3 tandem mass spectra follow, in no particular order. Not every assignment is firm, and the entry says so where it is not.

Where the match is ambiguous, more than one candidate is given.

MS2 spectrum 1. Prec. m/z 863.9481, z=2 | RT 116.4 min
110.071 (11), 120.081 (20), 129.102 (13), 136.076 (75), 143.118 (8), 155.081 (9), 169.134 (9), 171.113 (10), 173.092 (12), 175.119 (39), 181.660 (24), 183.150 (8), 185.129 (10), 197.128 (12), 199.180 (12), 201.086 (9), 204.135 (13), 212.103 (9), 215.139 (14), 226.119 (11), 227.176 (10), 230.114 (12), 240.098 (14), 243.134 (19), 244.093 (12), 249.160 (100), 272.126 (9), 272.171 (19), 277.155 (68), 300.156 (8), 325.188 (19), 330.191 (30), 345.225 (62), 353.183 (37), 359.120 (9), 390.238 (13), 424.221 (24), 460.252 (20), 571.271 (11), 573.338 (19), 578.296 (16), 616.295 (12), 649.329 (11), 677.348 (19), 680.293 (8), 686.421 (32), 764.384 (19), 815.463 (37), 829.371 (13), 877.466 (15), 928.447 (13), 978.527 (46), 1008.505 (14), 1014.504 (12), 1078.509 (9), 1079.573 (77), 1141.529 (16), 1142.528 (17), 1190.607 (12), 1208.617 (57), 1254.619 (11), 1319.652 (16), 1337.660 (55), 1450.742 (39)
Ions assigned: {"y1+": 175.119, "y3+": 345.225, "y4+": 460.252, "y5+": 573.338, "y6+": 686.421, "y7+": 815.463, "y8+": 978.527, "y9+": 1079.573, "y10+": 1208.617, "y11+": 1337.660, "y12+": 1450.742, "b2+": 277.155, "b3+": 390.238, "y10-H2O+": 1190.607, "y11-H2O+": 1319.652, "a2+": 249.160, "int AV-CO": 143.118, "int AV": 171.113, "int LL-CO": 199.180, "int LE-CO": 215.139, "int LL": 227.176, "int LE": 243.134, "int LDA": 300.156, "Imm-Y": 136.076}
Peptide call: YLLEETYELLDAVR
ID confidence: 99%
Modifications: none
Precursor error: -0.5 ppm
Source protein: Nucleoside triphosphate pyrophosphohydrolase (mazG, P96379)
Species: Mycobacterium tuberculosis
Probably co-isolated: AEASDVANAVLDGADALMLSGETSVGK, charge 3, m/z 864.42; its peaks: b2+ 201.086, y2+ 204.135, b3+ 272.126, y7+ 677.348, y8+ 764.384, b9+ 829.371, y9+ 877.466, y10+ 1008.505

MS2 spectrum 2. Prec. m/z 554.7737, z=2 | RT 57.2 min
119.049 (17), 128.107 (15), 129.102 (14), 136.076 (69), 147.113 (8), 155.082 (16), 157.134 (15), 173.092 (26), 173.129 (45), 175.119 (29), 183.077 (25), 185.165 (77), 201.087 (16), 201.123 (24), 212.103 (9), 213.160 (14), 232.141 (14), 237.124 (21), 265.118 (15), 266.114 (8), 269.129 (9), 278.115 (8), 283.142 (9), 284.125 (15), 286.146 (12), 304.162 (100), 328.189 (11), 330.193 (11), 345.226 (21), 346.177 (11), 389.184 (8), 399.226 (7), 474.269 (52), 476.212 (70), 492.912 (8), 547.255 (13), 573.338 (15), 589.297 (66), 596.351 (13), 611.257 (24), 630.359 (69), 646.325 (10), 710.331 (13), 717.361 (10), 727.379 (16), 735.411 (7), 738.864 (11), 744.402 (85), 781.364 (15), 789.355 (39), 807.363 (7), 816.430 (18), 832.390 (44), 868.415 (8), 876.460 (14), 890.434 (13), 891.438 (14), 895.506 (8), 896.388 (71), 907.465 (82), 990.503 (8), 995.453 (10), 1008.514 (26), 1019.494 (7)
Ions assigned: {"y1+": 147.113, "y5+": 611.257, "y6+": 710.331, "y7+": 781.364, "y8+": 896.388, "y9+": 995.453, "b2+": 213.160, "b3+": 328.189, "b4+": 399.226, "y1-H2O+": 129.102, "y5-CH4SO+": 547.255, "y6-CH4SO+": 646.325, "y7-CH4SO+": 717.361, "y8-CH4SO+": 832.390, "a2+": 185.165}
Peptide call: LVDAVAM[+15.9949]MDK
ID confidence: 50%
Other candidates: LVDAVAMM[+15.9949]DK (confidence 50%)
Source protein: Nucleoside triphosphate pyrophosphohydrolase (mazG, P96379)
Species: Mycobacterium tuberculosis
Probably co-isolated: VTYNGVEIGR, charge 2, m/z 554.29; its peaks: y1+ 175.119, b2+ 201.123, y2+ 232.141, y3+ 345.226, y4+ 474.269, y5+ 573.338, y6+ 630.359, y7+ 744.402, y8+ 907.465, y9+ 1008.514

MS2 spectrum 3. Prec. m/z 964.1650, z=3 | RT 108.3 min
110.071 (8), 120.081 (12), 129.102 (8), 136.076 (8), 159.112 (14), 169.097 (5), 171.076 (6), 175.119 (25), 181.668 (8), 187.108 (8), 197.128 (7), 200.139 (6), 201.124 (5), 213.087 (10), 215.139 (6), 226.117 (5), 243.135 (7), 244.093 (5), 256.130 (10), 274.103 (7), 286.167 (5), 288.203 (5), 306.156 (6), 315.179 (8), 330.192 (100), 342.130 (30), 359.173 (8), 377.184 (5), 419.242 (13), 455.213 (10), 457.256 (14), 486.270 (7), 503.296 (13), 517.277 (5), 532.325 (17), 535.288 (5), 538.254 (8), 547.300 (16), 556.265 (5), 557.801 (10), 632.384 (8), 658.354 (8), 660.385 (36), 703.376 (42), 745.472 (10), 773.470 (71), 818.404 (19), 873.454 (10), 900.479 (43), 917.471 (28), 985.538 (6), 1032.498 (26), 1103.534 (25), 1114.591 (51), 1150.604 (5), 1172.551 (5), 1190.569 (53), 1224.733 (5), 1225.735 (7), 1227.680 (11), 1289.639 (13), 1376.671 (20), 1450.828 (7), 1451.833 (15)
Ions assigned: {"y1+": 175.119, "y2+": 288.203, "y4+": 503.296, "y6+": 703.376, "y7+": 818.404, "y8+": 917.471, "y9+": 1032.498, "y10+": 1103.534, "y11+": 1190.569, "y12+": 1289.639, "y13+": 1376.671, "b6+": 547.300, "b7+": 660.385, "b8+": 773.470, "b11+": 1114.591, "b11++": 557.801, "b12+": 1227.680, "y4-NH3+": 486.270, "y11-H2O+": 1172.551, "a8+": 745.472, "int SV-CO": 159.112, "int PA": 169.097, "int SV": 187.108, "int IT-H2O": 197.128, "int PD": 213.087, "int IT": 215.139, "int EI": 243.135, "int EN": 244.093, "int SAD": 274.103, "int PAH": 306.156, "int PDE": 342.130, "int LPAH": 419.242, "int IPDE": 455.213, "int PAHLI": 532.325, "int PDEIT": 556.265, "Imm-H": 110.071}
Peptide call: AGLPAHLIPDEITSVSVSADVDAENTLR
ID confidence: 99%
Modifications: none
Precursor error: +0.4 ppm
Source protein: Nucleoside triphosphate pyrophosphohydrolase (mazG, P96379)
Species: Mycobacterium tuberculosis

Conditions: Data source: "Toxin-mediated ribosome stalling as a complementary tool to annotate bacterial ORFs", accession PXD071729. The biological source of the sample is Mycobacterium tuberculosis H37Rv. The sample was digested using trypsin. Instrument: Orbitrap Eclipse.